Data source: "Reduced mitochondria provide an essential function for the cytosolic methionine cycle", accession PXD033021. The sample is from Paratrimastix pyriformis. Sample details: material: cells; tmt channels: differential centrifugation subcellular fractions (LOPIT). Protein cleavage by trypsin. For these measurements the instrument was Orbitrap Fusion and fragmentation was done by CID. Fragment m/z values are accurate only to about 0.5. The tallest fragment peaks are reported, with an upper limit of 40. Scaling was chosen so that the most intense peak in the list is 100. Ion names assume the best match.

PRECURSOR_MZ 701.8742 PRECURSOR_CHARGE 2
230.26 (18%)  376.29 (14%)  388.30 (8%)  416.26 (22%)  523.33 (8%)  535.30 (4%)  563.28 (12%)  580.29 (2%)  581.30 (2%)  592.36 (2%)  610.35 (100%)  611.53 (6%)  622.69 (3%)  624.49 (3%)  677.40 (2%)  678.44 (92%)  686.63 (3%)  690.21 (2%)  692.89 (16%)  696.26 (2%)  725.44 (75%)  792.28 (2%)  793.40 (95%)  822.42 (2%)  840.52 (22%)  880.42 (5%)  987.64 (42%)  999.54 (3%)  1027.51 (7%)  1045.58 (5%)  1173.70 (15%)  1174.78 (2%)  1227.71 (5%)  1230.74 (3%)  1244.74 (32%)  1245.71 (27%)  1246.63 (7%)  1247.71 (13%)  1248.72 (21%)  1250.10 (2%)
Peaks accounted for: 376.29 -> y1; 523.33 -> y2; 610.35 -> y3; 725.44 -> y4; 840.52 -> y5; 987.64 -> y6; 416.26 -> b1; 563.28 -> b2; 678.44 -> b3; 793.40 -> b4; 880.42 -> b5; 1027.51 -> b6; 592.36 -> y3-H2O; 822.42 -> y5-H2O; 388.30 -> a1; 535.30 -> a2; 999.54 -> a6; 692.89 -> parent-H2O 2+; 611.53 -> y3 isotope
Best match: [+229.1629]-WFDDSFK[+229.1629] (confidence 0.99)
Mods: a TMT 6/10/11-plex tag on the N-terminus and a TMT 6/10/11-plex tag on K7 | Mass error: +0.3 ppm | Bond coverage: 6 of 6 | Order taken from the database: none